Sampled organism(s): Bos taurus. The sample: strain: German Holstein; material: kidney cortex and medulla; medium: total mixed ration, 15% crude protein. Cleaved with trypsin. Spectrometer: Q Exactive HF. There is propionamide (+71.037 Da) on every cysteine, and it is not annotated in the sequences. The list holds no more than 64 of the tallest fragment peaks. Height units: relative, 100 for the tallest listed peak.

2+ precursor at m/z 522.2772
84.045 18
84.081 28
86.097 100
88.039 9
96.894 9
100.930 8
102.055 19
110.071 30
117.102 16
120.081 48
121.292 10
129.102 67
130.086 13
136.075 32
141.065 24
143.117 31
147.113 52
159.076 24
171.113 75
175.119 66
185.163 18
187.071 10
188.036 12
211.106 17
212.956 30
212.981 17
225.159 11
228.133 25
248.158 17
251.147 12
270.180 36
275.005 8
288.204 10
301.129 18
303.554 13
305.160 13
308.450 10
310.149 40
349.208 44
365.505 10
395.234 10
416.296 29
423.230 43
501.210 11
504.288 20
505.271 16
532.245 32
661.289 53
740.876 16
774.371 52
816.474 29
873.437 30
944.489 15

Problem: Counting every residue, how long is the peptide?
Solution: A total of 10 residues.

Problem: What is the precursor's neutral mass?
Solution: Using (m/z − 1.00728) × 2, the mass is 1042.540 Da.

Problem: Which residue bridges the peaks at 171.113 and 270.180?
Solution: Between the peaks lies a gap of 99.067, matching valine (V), for which the residue mass is 99.068.

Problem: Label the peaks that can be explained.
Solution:
  175.119 y1 +R
  532.245 y5
  661.289 y6 +E
  774.371 y7 +L
  873.437 y8 +V
  171.113 b2 +VA
  270.180 b3 +V
  143.117 a2
  84.045 immonium E-H2O
  86.097 immonium L/I
  102.055 immonium E

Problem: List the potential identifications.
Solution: VAVLEGNGER
How sure: high, 99%

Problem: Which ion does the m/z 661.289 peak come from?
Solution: Peak at m/z 661.289, assigned y6: the last 6 residues (EGNGER), charge 1+.

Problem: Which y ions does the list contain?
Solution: y1, y5, y6, y7 and y8.